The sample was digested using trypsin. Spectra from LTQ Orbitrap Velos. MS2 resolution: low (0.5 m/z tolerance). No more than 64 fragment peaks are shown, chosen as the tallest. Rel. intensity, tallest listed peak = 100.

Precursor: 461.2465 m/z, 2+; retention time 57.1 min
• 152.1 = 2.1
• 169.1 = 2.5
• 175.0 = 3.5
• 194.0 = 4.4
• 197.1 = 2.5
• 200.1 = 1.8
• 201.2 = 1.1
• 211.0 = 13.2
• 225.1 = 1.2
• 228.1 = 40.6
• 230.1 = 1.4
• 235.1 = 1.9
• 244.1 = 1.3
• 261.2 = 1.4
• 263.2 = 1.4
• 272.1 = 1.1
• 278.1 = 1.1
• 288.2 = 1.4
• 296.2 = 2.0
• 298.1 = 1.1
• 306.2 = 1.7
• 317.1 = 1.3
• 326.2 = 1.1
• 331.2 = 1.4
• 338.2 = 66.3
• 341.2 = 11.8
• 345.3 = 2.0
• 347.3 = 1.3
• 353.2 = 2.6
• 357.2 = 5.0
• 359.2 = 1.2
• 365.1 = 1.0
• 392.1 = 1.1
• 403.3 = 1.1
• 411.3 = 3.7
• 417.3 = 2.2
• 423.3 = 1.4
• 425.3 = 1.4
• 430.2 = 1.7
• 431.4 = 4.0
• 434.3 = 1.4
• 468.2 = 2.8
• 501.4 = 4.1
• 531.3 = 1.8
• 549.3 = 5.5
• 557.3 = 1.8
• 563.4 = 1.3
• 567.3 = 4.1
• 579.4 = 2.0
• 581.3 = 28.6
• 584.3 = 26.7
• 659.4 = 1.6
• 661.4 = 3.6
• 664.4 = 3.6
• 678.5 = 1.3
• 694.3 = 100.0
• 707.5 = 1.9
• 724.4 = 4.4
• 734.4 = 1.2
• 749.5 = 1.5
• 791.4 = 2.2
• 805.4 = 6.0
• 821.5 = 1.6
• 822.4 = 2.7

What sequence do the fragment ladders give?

The uncharged mass of the precursor at m/z 461.2465 (2+) is 920.478 Da.

y ladder, starting at 19.018 for water plus a proton, read from the C-terminus:
y1 175.0: +156.0 = R
y2 338.2: +163.2 = Y
y4 581.3: +243.1 = possibly D + K/Q, or E + N, or G + W, or R + S
y5 694.3: +113.0 = L/I
y6 822.4: +128.1 = K/Q
From the final y ion to the whole peptide (MH+): 99.1 = V

From a start of one proton (1.007), the b ions read from the N-terminal end:
b2 228.1: +227.1 = possibly A + R, or K/Q + V, or L/I + N
b3 341.2: +113.1 = L/I
b5 584.3: +243.1 = possibly D + K/Q, or E + N, or G + W, or R + S
Taking water and the last b ion from MH+ leaves 319.2 = possibly R + Y

What the steps support is V(K/Q)L[243.1 Da]YR; they leave the rest open. Each L may be isoleucine.

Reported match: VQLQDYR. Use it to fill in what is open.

Gap 243.1 -> QD (243.086)
Whole peptide: calculated 920.472 Da, measured 920.478.

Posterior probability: 0.99
Annotation:
- 175.0: y1
- 211.0: b2-NH3
- 228.1: b2
- 338.2: y2
- 341.2: b3
- 567.3: b5-NH3
- 581.3: y4
- 584.3: b5
- 694.3: y5
- 805.4: y6-NH3
- 822.4: y6